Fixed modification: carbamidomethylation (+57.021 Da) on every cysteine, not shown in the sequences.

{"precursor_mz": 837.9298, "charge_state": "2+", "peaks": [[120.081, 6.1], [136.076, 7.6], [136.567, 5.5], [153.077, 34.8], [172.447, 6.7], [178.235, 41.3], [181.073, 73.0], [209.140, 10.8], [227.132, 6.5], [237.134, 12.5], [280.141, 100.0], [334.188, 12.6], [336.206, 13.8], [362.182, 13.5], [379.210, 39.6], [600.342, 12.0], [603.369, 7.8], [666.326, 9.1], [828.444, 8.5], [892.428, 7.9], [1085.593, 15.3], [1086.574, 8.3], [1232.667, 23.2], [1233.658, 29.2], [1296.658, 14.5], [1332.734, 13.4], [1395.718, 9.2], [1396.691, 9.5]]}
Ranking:
  (carb)-HVVFGTVVEGM(ox)DVVK (low)
Neutral mass: 1673.845 Da
Fragment assignments: b_2 at 280.141; b_1 at 181.073; b_3 at 379.210; a_1 at 153.077; y_11-CH4SO at 1085.593; y_12 at 1296.658; y_13 at 1395.718; y_8-CH4SO at 828.444; immonium F at 120.081

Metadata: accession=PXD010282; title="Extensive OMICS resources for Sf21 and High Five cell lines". Species in the dataset: Spodoptera frugiperda and Trichoplusia ni. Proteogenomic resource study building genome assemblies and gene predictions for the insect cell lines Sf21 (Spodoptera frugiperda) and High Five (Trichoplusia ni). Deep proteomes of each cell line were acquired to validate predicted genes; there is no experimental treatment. Sample details: strain: High Five; material: cells; extract: tryptic peptides, high pH reversed-phase prefractionated; method: MaxQuant Andromeda peak list, HCD FTMS. Enzyme used for proteolysis: trypsin. Processing: isotope clusters collapsed and converted to charge 1; other peaks left as measured.